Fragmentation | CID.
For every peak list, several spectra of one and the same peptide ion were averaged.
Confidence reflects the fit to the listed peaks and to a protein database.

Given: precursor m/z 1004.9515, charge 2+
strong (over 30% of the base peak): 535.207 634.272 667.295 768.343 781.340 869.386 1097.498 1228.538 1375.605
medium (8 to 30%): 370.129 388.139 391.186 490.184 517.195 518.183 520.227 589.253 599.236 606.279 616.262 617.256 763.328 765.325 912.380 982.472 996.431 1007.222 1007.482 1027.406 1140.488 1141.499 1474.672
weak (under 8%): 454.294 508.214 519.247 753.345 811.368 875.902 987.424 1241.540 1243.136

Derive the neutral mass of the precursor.
2007.888 Da, which is the difference m/z − 1.00728 multiplied by 2.

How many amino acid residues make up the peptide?
Its length is 17 residues.

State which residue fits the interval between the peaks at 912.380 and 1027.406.
For a gap of 115.026, the match is aspartate (D), with residue mass 115.027.

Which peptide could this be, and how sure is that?
  DGSQFVFMDLTTFEESR - 0.99

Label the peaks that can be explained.
634.272 (b6), 535.207 (b5), 869.386 (y7), 1097.498 (y9), 781.340 (b7), 1375.605 (y11), 768.343 (y6), 1228.538 (y10), 667.295 (y5), 616.262 (b6-H2O), 388.139 (b4), 982.472 (y8), 912.380 (b8), 520.227 (y4), 606.279 (a6), 617.256 (b6-NH3), 370.129 (b4-H2O), 518.183 (b5-NH3), 517.195 (b5-H2O), 996.431 (parent-NH3²⁺), 1027.406 (b9), 763.328 (b7-H2O), 1474.672 (y12), 391.186 (y3), 1140.488 (b10), 753.345 (a7), 1241.540 (b11), 811.368 (y13²⁺)